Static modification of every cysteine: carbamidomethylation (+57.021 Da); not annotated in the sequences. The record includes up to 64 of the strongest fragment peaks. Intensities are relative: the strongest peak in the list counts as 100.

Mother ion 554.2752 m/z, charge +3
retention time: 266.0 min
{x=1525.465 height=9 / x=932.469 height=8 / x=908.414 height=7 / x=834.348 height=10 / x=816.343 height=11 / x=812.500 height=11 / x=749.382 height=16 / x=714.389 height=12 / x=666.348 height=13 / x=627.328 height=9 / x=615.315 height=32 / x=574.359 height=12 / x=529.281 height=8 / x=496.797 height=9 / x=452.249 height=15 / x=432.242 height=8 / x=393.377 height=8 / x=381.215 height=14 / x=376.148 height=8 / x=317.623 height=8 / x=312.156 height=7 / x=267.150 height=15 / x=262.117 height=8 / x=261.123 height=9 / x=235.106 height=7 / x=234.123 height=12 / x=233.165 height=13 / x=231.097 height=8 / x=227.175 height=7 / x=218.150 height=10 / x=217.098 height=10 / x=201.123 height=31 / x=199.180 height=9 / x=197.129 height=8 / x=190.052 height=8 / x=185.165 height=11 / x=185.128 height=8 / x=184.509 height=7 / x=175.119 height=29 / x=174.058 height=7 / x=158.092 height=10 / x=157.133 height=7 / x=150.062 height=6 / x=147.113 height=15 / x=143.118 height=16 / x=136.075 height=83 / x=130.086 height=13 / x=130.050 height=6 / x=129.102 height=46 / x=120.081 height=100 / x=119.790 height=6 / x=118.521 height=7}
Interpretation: DPYVETELVYAYAK
ID confidence: 99%
Modifications: none | Chemical formula: C78H113N15O25 | Monoisotopic mass: 1659.8032 Da | Precursor error: +0.3 ppm | Protein match: Clathrin heavy chain (TRIADDRAFT_51044, B3SAN9) | Location: 1168-1181 | Precursor neutral mass: 1659.804 Da
Explained peaks: y1 +K (147.113); y2 +A (218.150); y3 +Y (381.215); y4 +A (452.249); y5 +Y (615.315); y6 +V (714.389); y9(2+) +TEL (529.281); b3 +DPY (376.148); b7 (834.348); y1-18 (129.102); y1-17 (130.086); y2-17 (201.123); b7-18 (816.343); Imm-Y (136.075)

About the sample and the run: This sample is of Trichoplax sp. H2 origin. Recorded for this sample: material: whole animals. The enzyme used for digestion was trypsin. Mass spectrometer Q Exactive, fragmentation HCD.